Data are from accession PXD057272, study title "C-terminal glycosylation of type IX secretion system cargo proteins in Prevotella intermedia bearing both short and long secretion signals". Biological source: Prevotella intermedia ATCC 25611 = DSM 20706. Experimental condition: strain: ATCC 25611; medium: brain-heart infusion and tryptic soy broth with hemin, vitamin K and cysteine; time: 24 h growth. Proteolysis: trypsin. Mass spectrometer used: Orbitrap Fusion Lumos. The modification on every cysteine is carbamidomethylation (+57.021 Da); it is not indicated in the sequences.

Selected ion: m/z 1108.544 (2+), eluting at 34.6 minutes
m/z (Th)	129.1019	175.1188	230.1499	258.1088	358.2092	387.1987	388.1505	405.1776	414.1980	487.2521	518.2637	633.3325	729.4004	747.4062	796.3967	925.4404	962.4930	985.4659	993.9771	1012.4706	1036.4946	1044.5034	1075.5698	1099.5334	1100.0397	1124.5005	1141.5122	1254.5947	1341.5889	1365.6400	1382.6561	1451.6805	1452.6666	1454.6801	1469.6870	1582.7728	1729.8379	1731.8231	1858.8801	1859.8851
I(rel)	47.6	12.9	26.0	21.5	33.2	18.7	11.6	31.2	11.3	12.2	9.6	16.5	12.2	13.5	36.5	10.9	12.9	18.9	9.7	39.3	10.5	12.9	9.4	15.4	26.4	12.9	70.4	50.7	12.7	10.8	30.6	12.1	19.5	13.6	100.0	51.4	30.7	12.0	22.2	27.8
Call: TKQEFLSQIESEYTNRDK
Probability correct: 0.99
Intensity explained: 87%
Observed mass: 2215.073 Da
Residues whose order the peaks leave open: T1-K2, T14-K18
Fragment matches: y1-H2O at 129.1019, b2 at 230.1499, int QE at 258.1088, b3 at 358.2092, int QEF at 405.1776, b4 at 487.2521, int QEFL at 518.2637, y5 at 633.3325, b6-H2O at 729.4004, b6 at 747.4062, y6 at 796.3967, y7 at 925.4404, b8 at 962.4930, y16-NH3^2 at 985.4659, y16^2 at 993.9771, y8 at 1012.4706, b9 at 1075.5698, parent-H2O^2 at 1099.5334, parent-NH3^2 at 1100.0397, y9 at 1141.5122, y10 at 1254.5947, y11-NH3 at 1365.6400, y11 at 1382.6561, y12-H2O at 1451.6805, y12-NH3 at 1452.6666, y12 at 1469.6870, y13 at 1582.7728, y14 at 1729.8379, y15 at 1858.8801, y15 13C at 1859.8851